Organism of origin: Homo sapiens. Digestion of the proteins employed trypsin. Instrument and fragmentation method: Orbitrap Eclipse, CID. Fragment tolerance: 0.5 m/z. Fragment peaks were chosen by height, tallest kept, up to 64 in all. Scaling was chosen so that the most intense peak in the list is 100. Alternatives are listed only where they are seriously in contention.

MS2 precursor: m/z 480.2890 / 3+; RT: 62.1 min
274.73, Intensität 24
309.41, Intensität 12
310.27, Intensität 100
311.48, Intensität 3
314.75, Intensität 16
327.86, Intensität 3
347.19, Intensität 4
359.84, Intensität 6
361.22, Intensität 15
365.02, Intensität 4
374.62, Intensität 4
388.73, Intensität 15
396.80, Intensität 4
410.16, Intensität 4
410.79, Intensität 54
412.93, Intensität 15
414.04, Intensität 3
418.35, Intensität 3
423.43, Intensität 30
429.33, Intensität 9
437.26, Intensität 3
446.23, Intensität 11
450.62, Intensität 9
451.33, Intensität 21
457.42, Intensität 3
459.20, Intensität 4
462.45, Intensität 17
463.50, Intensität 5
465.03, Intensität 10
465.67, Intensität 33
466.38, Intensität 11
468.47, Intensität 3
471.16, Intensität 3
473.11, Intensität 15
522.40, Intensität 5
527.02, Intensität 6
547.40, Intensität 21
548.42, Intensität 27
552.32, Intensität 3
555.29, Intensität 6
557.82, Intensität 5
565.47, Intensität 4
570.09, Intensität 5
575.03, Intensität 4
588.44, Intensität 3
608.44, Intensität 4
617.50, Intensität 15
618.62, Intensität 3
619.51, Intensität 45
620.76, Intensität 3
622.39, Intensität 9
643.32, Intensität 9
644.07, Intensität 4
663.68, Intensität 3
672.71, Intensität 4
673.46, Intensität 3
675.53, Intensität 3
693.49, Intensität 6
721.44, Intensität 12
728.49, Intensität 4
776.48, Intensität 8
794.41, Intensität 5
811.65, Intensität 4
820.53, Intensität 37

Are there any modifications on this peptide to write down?
Yes, list a TMTpro tag on the N-terminus and a TMTpro tag on K8.

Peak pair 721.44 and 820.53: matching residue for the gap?
Spacing 99.09 -> valine (V), residue mass 99.07.

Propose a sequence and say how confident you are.
[+304.2071]-FPGDVAPK[+304.2071] (good, 95%)

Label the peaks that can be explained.
451.33  y1
548.42  y2
274.73  y2(2+)
619.51  y3
310.27  y3(2+)
359.84  y4(2+)
721.44  b4
361.22  b4(2+)
820.53  b5
410.79  b5(2+)
588.44  b3-18
446.23  b6(2+) or y6(2+)